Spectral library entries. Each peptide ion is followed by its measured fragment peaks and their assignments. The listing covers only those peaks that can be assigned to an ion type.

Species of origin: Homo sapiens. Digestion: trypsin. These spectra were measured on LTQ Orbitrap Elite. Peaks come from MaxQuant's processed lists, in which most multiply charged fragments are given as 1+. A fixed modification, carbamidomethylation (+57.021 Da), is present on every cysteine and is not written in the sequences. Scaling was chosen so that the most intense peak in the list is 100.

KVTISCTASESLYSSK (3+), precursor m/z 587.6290
129.102 (19) y1-H2O+
136.076 (100) imm Y
147.114 (8) y1+
321.178 (11) y3+
442.296 (9) b4+
484.238 (21) y4+
684.360 (31) y6+
790.407 (12) b7+
813.405 (13) y7+
900.434 (31) y8+
Match probability: 99%